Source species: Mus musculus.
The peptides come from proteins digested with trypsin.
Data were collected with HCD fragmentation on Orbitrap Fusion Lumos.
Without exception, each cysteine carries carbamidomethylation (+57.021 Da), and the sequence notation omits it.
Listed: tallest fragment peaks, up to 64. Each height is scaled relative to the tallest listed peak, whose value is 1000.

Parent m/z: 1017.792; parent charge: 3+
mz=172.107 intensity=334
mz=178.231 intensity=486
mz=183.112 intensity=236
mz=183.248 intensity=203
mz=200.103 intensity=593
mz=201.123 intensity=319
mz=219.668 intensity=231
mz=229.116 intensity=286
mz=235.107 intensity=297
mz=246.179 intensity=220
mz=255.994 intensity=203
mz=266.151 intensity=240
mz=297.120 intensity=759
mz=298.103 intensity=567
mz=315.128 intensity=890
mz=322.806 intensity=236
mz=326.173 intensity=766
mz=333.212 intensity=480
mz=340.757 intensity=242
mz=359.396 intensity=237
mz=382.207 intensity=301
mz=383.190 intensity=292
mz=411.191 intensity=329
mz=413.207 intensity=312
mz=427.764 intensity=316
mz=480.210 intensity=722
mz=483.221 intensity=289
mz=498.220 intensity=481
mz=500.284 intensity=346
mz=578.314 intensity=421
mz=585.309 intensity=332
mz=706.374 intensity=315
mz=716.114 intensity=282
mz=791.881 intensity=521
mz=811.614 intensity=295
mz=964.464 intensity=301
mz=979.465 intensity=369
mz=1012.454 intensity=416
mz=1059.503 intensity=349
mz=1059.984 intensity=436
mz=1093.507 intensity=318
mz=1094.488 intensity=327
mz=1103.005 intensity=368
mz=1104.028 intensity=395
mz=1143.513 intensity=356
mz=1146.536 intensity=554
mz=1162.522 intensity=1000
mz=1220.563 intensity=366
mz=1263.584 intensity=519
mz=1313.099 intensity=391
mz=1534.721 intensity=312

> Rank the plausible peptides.
QADLSFSSPVEMKNEKS[Phospho]EEEQSSASVK
Confidence in the match: strong, 85%
Also possible: QADLSFSS[Phospho]PVEMKNEKSEEEQSSASVK [very weak, 10%]
The peaks do not settle the modification site.

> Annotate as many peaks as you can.
172.107: a2, 183.112: LS-H2O internal, 200.103: b2, 201.123: LS internal, 229.116: DL internal, 235.107: SF internal, 246.179: y2, 297.120: b3-H2O, 298.103: b3-NH3, 315.128: b3, 326.173: PVE internal, 333.212: y3, 411.191: b4-NH3, 498.220: b5-NH3, 500.284: KNEK internal, 578.314: y6, 585.309: PVEMK internal, 706.374: y7, 964.464: y9, 1059.503: y19-H3PO4 2+, 1059.984: y18 2+, 1093.507: y10, 1103.005: y20-H3PO4 2+, 1143.513: b11-H2O, 1146.536: y21-H3PO4 2+, 1162.522: y11-H3PO4, 1263.584: y23-H3PO4 2+, 1534.721: b14

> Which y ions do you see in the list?
y2, y3, y6, y7, y9, y10 and y18.

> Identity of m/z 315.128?
That's b3 at m/z 315.128, in other words the first 3 residues (QAD), charge 1+.

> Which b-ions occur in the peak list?
b2, b3 and b14.